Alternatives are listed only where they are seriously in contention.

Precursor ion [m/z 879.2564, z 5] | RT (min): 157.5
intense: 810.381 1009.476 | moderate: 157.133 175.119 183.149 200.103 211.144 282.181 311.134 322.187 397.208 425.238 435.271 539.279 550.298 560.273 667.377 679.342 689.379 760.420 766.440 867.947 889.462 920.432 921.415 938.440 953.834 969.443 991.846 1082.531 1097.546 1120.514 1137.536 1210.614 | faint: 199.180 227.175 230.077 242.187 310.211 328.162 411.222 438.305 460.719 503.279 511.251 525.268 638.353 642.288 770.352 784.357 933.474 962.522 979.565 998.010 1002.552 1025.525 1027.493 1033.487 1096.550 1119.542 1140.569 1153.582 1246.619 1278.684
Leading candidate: LAPLADNMQAQLKPLAENMQAQLKPLVDNVQAQMEDLFR
Confidence in the match: 0.90
Also possible: n/a
Explained intensity: 69%
Identified fragments:
  157.13 a2
  175.12 y1
  183.15 internal PL-CO
  200.10 internal QA
  211.14 internal PL
  230.08 internal DN
  242.19 internal LK
  282.18 b3
  310.21 internal PLV
  322.19 y2
  328.16 internal QAQ
  397.21 internal PLAD
  411.22 internal PLAE
  425.24 internal PLVD
  435.27 y3
  438.31 internal KPLV
  460.72 y7-H2O 2+
  511.25 internal PLADN
  525.27 internal PLAEN
  539.28 internal PLVDN
  550.30 y4
  638.35 internal PLVDNV
  642.29 internal PLADNM
  679.34 y5
  810.38 y6
  920.43 y7-H2O
  921.42 y7-NH3
  938.44 y7
  1009.48 y8
  1120.51 y9-NH3
  1137.54 y9

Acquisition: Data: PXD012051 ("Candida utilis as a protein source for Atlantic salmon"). Biological source: Salmo salar. The protease used was trypsin. Source instrument: Q Exactive.